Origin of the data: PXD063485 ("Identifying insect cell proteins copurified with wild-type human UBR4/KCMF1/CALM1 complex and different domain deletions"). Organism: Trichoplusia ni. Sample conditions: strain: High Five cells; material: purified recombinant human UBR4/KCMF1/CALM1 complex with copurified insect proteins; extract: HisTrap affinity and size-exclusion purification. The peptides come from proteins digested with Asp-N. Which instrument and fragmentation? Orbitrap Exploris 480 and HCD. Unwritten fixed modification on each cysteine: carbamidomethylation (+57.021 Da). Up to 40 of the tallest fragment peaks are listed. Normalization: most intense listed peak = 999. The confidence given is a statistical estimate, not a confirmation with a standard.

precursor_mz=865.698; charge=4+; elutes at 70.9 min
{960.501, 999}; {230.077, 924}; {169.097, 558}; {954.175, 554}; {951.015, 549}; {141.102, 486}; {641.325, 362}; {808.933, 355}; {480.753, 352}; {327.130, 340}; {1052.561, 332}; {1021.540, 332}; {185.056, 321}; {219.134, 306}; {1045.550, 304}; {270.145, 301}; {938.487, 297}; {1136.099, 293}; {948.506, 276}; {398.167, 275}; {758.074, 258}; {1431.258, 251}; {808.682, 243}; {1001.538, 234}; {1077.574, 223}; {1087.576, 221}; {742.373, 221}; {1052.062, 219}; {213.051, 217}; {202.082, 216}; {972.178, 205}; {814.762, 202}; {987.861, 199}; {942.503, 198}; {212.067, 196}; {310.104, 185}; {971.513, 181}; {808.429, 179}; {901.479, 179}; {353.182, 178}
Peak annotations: 219.134 (y2+); 960.501 (y9+); 480.753 (y9++); 954.175 (y26+++); 987.861 (y27+++); 1021.540 (y28+++); 1077.574 (y30+++); 808.429 (y30++++); 230.077 (b2+); 327.130 (b3+); 398.167 (b4+); 212.067 (b2-H2O+); 213.051 (b2-NH3+); 310.104 (b3-NH3+); 202.082 (a2+); 141.102 (int(PA-CO)); 169.097 (int(PA)); 270.145 (int(PAT)); 641.325 (int(PSNKDV)); 808.682 (y30++++ isotope); 808.933 (y30++++ 2nd isotope)
Candidate: DNPATTPNQLVLRHCIQKGGAEVPSNKDVTSL (tentative, 60%)
Precursor neutral mass: 3458.763 Da